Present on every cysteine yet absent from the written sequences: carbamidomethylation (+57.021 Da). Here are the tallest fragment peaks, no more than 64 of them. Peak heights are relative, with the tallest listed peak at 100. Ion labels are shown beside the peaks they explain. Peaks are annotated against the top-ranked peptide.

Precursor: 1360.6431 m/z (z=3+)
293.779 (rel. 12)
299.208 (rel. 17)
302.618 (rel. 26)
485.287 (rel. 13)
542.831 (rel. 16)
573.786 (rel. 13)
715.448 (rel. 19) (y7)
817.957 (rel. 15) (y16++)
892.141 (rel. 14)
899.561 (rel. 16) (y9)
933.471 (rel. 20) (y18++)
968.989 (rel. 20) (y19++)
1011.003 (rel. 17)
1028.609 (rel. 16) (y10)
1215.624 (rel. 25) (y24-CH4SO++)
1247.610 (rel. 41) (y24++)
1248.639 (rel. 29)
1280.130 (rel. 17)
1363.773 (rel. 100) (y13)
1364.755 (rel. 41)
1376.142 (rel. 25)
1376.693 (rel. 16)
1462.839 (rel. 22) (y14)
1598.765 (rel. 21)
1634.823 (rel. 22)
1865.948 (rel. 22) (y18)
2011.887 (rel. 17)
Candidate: GVGIWDWASNDQGAEPDVVM[+15.9949]AACGDVPTHEALAATALLR
Estimated probability: 60%
Precursor neutral mass: 4078.907 Da

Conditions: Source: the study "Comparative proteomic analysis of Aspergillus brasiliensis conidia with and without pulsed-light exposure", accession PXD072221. Sample origin: Aspergillus brasiliensis CBS 101740. The proteins were cleaved with trypsin. The data come from Q Exactive HF.